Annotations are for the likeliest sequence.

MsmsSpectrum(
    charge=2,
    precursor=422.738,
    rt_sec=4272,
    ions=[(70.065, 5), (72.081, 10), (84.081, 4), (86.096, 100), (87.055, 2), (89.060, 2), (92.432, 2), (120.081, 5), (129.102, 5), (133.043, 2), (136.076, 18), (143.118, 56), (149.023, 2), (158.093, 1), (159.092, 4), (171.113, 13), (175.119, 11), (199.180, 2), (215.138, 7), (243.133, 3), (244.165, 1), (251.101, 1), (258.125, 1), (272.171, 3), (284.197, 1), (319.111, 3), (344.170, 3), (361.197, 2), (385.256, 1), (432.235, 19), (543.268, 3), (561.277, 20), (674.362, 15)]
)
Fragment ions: y1 at 175.119, y2 at 361.197, y3 at 432.235, y4 at 561.277, y5 at 674.362, b2 at 171.113, b3 at 284.197, y1-NH3 at 158.093, y2-NH3 at 344.170, y4-H2O at 543.268, a2 at 143.118, internal LE-CO at 215.138, internal LE at 243.133, internal AW at 258.125, imm L/I at 86.096, imm W at 159.092
Best hit: GLLEAWR [secure]
Elemental formula: C39H61N11O10 | Intensity explained: 79% | Bonds covered: 5 of 6 | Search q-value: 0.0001 | Order taken from the database: G1-L2

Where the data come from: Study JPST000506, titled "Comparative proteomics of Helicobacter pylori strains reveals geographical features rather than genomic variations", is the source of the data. enzyme=trypsin.